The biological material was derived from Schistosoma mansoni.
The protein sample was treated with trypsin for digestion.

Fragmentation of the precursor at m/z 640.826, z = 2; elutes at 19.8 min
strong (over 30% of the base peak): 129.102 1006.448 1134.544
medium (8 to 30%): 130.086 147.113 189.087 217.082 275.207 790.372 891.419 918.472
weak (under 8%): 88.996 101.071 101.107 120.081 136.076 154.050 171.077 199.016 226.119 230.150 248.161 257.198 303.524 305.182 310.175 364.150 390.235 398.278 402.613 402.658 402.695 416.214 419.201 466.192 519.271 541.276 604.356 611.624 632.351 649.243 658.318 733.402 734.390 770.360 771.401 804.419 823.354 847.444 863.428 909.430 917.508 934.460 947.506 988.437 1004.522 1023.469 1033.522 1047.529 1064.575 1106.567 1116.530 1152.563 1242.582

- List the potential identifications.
  SEFIREEDKK
Assignment confidence: high, 99%
Lower-ranked matches: none

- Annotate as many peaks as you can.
  101.107  imm K
120.081  imm F
129.102  y1-H2O
130.086  y1-NH3
147.113  y1
189.087  a2
217.082  b2
257.198  y2-H2O
275.207  y2
364.150  b3
390.235  y3
804.419  y6
863.428  a7
891.419  b7
917.508  y7
988.437  b8-H2O
1006.448  b8
1064.575  y8
1116.530  b9-H2O
1134.544  b9

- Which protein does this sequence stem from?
  Dipeptidyl peptidase 3 (G4VG40), residues 411 to 420.

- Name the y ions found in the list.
  y1, y2, y3, y6, y7 and y8.